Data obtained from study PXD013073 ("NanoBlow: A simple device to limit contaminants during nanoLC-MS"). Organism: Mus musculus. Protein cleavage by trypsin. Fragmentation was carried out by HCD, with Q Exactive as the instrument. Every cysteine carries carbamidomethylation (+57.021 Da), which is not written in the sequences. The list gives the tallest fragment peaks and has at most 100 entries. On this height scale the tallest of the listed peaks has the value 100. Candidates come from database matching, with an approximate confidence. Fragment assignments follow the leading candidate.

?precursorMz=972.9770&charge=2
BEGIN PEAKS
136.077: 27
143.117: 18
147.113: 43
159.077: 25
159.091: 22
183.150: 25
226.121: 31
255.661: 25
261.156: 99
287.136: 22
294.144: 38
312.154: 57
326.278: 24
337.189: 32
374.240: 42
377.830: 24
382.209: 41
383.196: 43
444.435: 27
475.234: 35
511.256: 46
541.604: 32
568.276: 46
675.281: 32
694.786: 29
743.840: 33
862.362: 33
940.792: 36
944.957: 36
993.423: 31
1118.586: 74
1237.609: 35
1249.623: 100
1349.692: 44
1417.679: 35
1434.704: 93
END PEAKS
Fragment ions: 147.11 (y1 +K), 261.16 (y2 +N), 374.24 (y3 +I), 1118.59 (y9), 1249.62 (y10 +M), 1434.70 (y12 +GQ), 312.15 (b3 +(-17.03)-QLS), 383.20 (b4 +A), 511.26 (b5 +Q), 568.28 (b6 +G), 1417.68 (y12-NH3), 294.14 (b3-H2O), 159.08 (internal SA), 287.14 (internal SAQ)
Candidate peptides: {"(-17.03)-QLSAQGQMTQLCELINK": "secure, 99%"}
Modified residues: cyclisation to pyroglutamate on the N-terminus
Precursor mass error: -2.6 ppm
Explained intensity: 53%
Bond coverage: 9 of 16
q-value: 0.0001
Precursor neutral mass: 1943.939 Da
Stretches of unproven order: Q1-S3, T9-L14